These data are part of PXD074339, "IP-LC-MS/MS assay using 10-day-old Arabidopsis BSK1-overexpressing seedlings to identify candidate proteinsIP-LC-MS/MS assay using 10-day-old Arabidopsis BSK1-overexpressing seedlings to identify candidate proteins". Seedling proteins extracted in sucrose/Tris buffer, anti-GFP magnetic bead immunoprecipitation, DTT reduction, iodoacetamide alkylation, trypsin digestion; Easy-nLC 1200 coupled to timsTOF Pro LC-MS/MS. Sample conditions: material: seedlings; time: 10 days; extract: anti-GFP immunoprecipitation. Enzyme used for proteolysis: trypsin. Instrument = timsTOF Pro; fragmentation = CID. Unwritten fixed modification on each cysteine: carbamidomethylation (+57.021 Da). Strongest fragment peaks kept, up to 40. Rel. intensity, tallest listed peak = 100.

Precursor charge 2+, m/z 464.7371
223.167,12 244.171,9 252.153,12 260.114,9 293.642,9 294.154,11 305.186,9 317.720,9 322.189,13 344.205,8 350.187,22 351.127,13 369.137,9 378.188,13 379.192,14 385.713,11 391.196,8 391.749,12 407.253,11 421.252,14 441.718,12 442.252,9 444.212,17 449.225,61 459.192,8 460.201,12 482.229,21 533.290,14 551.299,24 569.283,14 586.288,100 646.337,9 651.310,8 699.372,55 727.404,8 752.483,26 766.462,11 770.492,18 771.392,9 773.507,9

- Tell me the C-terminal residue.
  Lysine (K)

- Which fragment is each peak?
  293.642 (y5++), 322.189 (internal AIH), 350.187 (y6++), 369.137 (internal HAC), 378.188 (y3), 385.713 (y7++), 449.225 (y4), 533.290 (b6-H2O), 551.299 (b6), 586.288 (y5), 699.372 (y6)

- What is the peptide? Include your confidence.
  {"SAAIHACAK": "98%"}

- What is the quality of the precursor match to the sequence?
  Calculated m/z: 464.7371; error: 0.0 ppm.